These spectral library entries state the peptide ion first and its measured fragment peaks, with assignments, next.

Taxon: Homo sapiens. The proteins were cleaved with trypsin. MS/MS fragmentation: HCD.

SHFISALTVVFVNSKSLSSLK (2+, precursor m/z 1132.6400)
225.098; I=68 = b2 / 354.156; I=7 = b3-H2O / 372.166; I=100 = b3 / 434.259; I=13 = y4
485.249; I=34 = b4 / 512.221; I=6 / 554.268; I=7 = b5-H2O / 572.281; I=17 = b5
625.311; I=33 = b6-H2O / 634.380; I=7 = y6 / 643.317; I=40 = b6 / 738.382; I=6 = b7-H2O
756.403; I=43 = b7 / 839.434; I=27 = b8-H2O / 849.504; I=5 = y8 / 857.443; I=25 = b8
938.507; I=60 = b9-H2O / 956.517; I=19 = b9 / 963.553; I=30 = y9 / 1020.579; I=20 = y19^2
1021.099; I=6 / 1055.582; I=28 = b10 / 1062.612; I=16 = y10 / 1063.590; I=7
1123.642; I=12 = parent-H2O^2 / 1124.117; I=13 = parent-NH3^2 / 1202.655; I=15 = b11 / 1209.677; I=59 = y11
1301.724; I=7 = b12 / 1308.746; I=70 = y12 / 1309.766; I=30 / 1407.816; I=40 = y13
1508.864; I=64 = y14 / 1621.968; I=30 = y15 / 1622.929; I=12 / 1678.005; I=5
1692.988; I=20 = y16 / 1779.998; I=26 = y17 / 1893.095; I=16 = y18 / 2040.190; I=5 = y19
Confidence: confident, 99%

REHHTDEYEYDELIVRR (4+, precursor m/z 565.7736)
102.055; I=11 = imm(E) / 110.071; I=70 = imm(H) / 120.080; I=20 / 129.103; I=17
136.076; I=29 = imm(Y) / 147.113; I=14 / 175.119; I=21 = y1 / 266.641; I=19
280.638; I=26 = b4^2 / 286.153; I=13 = b2 / 308.160; I=22 / 309.153; I=10
328.736; I=13 = y5^2 / 331.166; I=15 = b5^2 / 379.672; I=21 = b6-H2O^2 / 388.674; I=22 = b6^2
393.253; I=36 = y6^2 / 393.760; I=14 / 395.222; I=14 = a3 / 423.210; I=70 = b3
424.219; I=16 / 445.740; I=17 / 453.203; I=15 = b7^2 / 532.307; I=17 = y8^2
557.289; I=14 / 560.280; I=12 / 561.270; I=96 = parent-H2O^4 / 561.521; I=100 = parent-NH3^4
596.817; I=19 = y9^2 / 599.262; I=15 / 607.307; I=18 / 613.309; I=13
678.347; I=28 = y10^2 / 738.815; I=10 / 742.870; I=18 = y11^2 / 743.397; I=14
800.384; I=43 = y12^2 / 800.915; I=20 / 850.909; I=42 = y13^2 / 851.947; I=11
Confidence: confident, 99%

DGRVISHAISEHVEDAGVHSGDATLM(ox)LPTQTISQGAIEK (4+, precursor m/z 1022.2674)
110.072; I=27 = imm(H) / 147.114; I=13 = y1 / 276.157; I=18 = y2 / 389.241; I=16 = y3
418.724; I=17 = b8^2 / 517.300; I=23 = y5 / 628.340; I=20 = b6 / 636.846; I=58 = y12^2
651.834; I=36 = b12^2 / 693.389; I=19 = y13^2 / 701.368; I=23 = b13^2 / 732.392; I=51 = y7
757.028; I=22 = b22^3 / 757.363; I=37 = b22^3+i / 766.392; I=13 / 780.709; I=20 = b23^3
781.042; I=32 = b23^3+i / 808.388; I=55 / 814.392; I=32 = b24^3 / 823.404; I=24 = b15^2
845.478; I=21 = y8 / 846.082; I=25 / 846.410; I=48 / 852.085; I=24 = b25^3
852.419; I=43 = b25^3+i / 879.765; I=13 / 880.097; I=25 / 887.429; I=13 = b17^2
895.097; I=13 / 901.099; I=100 = b26^3 / 936.967; I=15 = b18^2 / 938.799; I=26 = b27^3
946.524; I=31 = y9 / 1006.502; I=18 / 1006.762; I=19 / 1018.259; I=20
1018.510; I=15 / 1272.684; I=99 = y12 / 1385.772; I=13 = y13 / 1408.184; I=23
Confidence: confident, 99%